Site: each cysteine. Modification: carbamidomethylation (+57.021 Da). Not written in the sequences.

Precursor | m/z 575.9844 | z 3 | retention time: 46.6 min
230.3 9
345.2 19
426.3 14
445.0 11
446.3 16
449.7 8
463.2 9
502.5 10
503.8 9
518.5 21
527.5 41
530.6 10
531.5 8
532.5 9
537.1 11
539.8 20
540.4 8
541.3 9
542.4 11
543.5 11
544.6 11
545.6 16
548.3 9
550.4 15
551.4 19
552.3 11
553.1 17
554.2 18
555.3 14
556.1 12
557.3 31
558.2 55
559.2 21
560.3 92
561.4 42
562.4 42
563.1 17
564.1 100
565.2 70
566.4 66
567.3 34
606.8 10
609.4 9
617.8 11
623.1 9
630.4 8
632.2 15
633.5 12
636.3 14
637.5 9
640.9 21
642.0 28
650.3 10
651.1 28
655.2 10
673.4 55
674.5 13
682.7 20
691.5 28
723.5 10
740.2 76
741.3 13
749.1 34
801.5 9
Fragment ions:
m/z 345.2: y3
m/z 446.3: y4
m/z 560.3: y5
m/z 673.4: y6
m/z 801.5: y7
m/z 445.0: y8^2
m/z 502.5: y9^2
m/z 651.1: y12^2
m/z 749.1: y14^2
m/z 426.3: b4
m/z 636.3: b6
m/z 723.5: b7
m/z 463.2: b9^2
m/z 527.5: b10^2
m/z 640.9: b12^2
m/z 740.2: b14^2
m/z 691.5: b13^2 or y13-H2O^2
m/z 561.4: y5 isotope
m/z 674.5: y6 isotope
Call: TKPVPLSDSQINTPTK
Probability correct: 99%
PTMs: none
Elemental formula: C75H128N20O26
Theoretical neutral mass: 1724.9309 Da
Precursor error: +0.3 ppm
Backbone bonds with an ion: 11 of 15
Organism: Saccharomyces cerevisiae
Neutral mass: 1724.931 Da
Order not fixed by the main ion series: T1-K2, P3-V4, P5-L6, T15-K16

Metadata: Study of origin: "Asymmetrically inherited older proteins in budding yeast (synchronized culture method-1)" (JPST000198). Sample organism: Saccharomyces cerevisiae. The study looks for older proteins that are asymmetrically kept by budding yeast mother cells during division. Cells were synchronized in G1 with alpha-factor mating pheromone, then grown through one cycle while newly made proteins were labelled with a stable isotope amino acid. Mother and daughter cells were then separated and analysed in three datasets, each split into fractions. The sample: material: mother cells; treatment: alpha-factor synchronization; time: one cell cycle after G1 release; fraction: fraction 21. Enzyme used for proteolysis: trypsin. Spectrometer: LTQ Orbitrap. Expect fragment mass errors of up to 0.5 m/z.